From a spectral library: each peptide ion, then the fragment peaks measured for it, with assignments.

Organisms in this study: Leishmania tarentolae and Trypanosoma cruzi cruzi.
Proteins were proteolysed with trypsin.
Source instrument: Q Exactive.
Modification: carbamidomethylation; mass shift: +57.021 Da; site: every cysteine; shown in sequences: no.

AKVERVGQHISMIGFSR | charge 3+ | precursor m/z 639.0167
> 175.119   90 y1
> 178.053   40
> 200.139   94 b2
> 203.514   35
> 210.025   52
> 241.947   37
> 245.124   44 y2-NH3
> 466.240   224 y4
> 480.770   45
> 489.285   523
> 494.772   64 b9-NH3++
> 503.283   547 b9++
> 524.272   52 y9++
> 524.779   64 y9++ isotope
> 545.826   300
> 559.825   251 b10++
> 579.323   148 y5
> 594.333   68 b11-H2O++
> 594.835   80 b11-H2O++ isotope
> 603.338   85 b11++
> 603.840   99 b11++ isotope
> 615.669   92
> 633.345   56 prec-NH3+++
> 669.364   81
> 710.362   137 y6
> 744.391   45 y13++
> 797.395   1000 y7
> 800.395   54
> 808.918   144 y14++
> 850.445   90
> 858.451   347 y15++
> 858.954   775
> 868.500   158 b8
> 910.480   259 y8
> 1005.557   108 b9
P(correct): 99%

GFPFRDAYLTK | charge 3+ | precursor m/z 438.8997
> 97.505   66
> 120.081   1000 imm F
> 129.102   262 y1-H2O
> 130.086   229 y1-NH3
> 136.076   69 imm Y
> 147.113   256 y1
> 177.102   935 a2
> 187.933   33
> 191.636   32
> 205.096   96 b2
> 230.149   99 y2-H2O
> 248.159   248 y2
> 258.630   39
> 294.150   46
> 361.243   65 y3
> 361.684   198
> 370.868   179 y9+++
> 375.681   43
> 401.230   38 internal-PFR
> 418.223   119
> 507.273   179 y8++
> 555.800   540 y9++
> 587.295   77 internal-PFRDA
> 653.306   41
> 722.360   81
> 750.358   291 internal-PFRDAY
> 766.382   48
> 835.443   204
> 863.440   287
> 936.494   50
> 946.472   49
> 964.483   52
P(correct): 99%

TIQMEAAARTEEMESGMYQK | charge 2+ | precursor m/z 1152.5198
> 178.053   120
> 181.097   110
> 187.144   611 a2
> 210.025   207
> 215.139   239 b2
> 239.151   120
> 240.133   136
> 257.161   482 y2-H2O
> 258.143   647 y2-NH3
> 260.106   117 internal-QM
> 275.171   538 y2
> 276.101   100 internal-SGM
> 292.128   424 internal-YQ
> 303.402   101
> 343.194   602 b3
> 403.197   151
> 438.235   924 y3
> 567.226   111
> 569.274   138 y4
> 603.277   114 b5
> 610.011   116
> 626.296   432 y5
> 696.291   105 y6-NH3
> 713.326   665 y6
> 816.399   128 b8
> 842.375   190 y7
> 847.371   101
> 851.381   181 y15++
> 859.369   137 b16-H2O++
> 868.387   120 b16++
> 972.485   231 b9
> 973.415   231 y8
> 1017.476   112
> 1017.727   220
> 1036.938   257 y18-NH3++
> 1045.451   301 y18++
> 1073.542   114 b10
> 1102.456   131 y9
> 1130.505   233
> 1143.515   351 prec-H2O++
> 1202.588   374 b11
> 1331.628   473 b12
> 1332.602   266
> 1383.704   125
> 1462.661   302 b13
> 1488.650   143 y12
> 1559.673   237 y13
> 1563.722   165 a14
> 1591.711   797 b14
> 1630.722   252 y14
> 1678.732   278 b15
> 1701.751   301 y15
> 1735.765   411 b16
> 1736.738   166
> 1830.829   149 y16
> 1838.794   516
> 1866.806   1000 b17
> 1961.825   262 y17
> 2001.872   421 a18
> 2029.876   844 b18
> 2031.824   255
> 2090.951   137
> 2157.945   316 b19
> 2158.910   202
P(correct): 99%

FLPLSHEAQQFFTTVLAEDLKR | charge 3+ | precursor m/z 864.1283
> 183.149   59
> 185.092   41
> 210.025   163
> 233.164   494 a2
> 261.159   165 b2
> 295.143   48 internal-FF
> 298.174   45 internal-PLS
> 314.149   59
> 332.161   39
> 390.702   72
> 416.298   138 y3
> 422.747   86 y7++
> 437.706   56
> 446.219   259
> 497.240   44 internal-FFTT
> 505.754   98
> 519.754   209
> 522.808   46 y9++
> 531.322   136 y4
> 564.276   76 internal-PLSHE
> 576.296   150 b10++
> 579.292   41
> 593.289   106
> 593.783   50
> 634.806   75
> 635.310   132 internal-PLSHEA
> 635.825   68
> 643.812   48
> 649.828   165 b11++
> 660.368   273 y5
> 676.324   156
> 685.326   132
> 707.363   48
> 723.365   61 b12++
> 731.405   666 y6
> 734.864   46
> 735.369   64
> 763.370   131
> 765.395   70
> 777.413   140 y20+++
> 777.740   235 y20+++ isotope
> 806.401   42
> 815.406   66 b14-H2O++
> 844.487   1000 y7
> 891.429   237
> 895.469   76 b8
> 943.555   399 y8
> 948.995   44
> 1017.025   106 y17++
> 1023.518   120 b9
> 1038.500   134
> 1044.602   423 y9
> 1060.543   80 y18++
> 1145.651   535 y10
> 1151.584   191 b10
> 1156.606   84 y20-H2O++
> 1165.610   385 y20++
> 1185.565   94
> 1292.723   281 y11
> 1298.653   151 b11
> 1439.781   107 y12
> 1445.719   64 b12
> 1567.839   56 y13
> 1766.951   52 y15
P(correct): 99%

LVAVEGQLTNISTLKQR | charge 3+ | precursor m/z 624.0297
> 129.102   79
> 130.064   102
> 143.118   357 internal-VA-CO
> 167.055   82
> 171.112   211 internal-VA
> 175.118   105 y1
> 178.053   97
> 185.091   61
> 185.165   1000 a2
> 186.087   101 internal-GQ
> 187.143   191 internal-LT-CO
> 210.025   400
> 211.008   215
> 212.020   62
> 213.159   590 b2
> 215.139   163 internal-LT
> 221.085   186
> 225.043   261
> 239.094   453
> 249.987   60
> 258.976   135
> 260.972   109
> 270.121   65
> 272.160   74
> 284.196   284 b3
> 295.102   310
> 297.119   158 internal-EGQ-H2O
> 299.062   204
> 300.155   74 internal-AVE
> 303.176   110 y2
> 313.114   73
> 315.129   140 internal-EGQ
> 369.121   169
> 411.923   77
> 415.003   140
> 431.273   107 y3
> 517.785   130
> 531.913   124
> 587.352   90 y10++
> 645.401   101 y5
> 679.889   235 y12++
> 680.393   252 y12++ isotope
> 732.435   421 y6
> 735.409   98 y13-H2O++
> 735.906   128 y13-NH3++
> 744.416   188 y13++
> 744.914   327 y13++ isotope
> 792.437   94
> 793.941   60 y14++
> 794.448   95 y14++ isotope
> 820.955   74 y15-NH3++
> 829.460   176 y15++
> 829.966   396
> 845.520   145 y7
> 921.484   93
> 942.528   59 y8-NH3
> 959.568   226 y8
> 960.565   237 y8 isotope
> 1034.562   144
> 1043.582   75 y9-NH3
> 1060.615   393 y9
> 1173.690   306 y10
> 1358.783   79 y12
> 1359.772   81
P(correct): 99%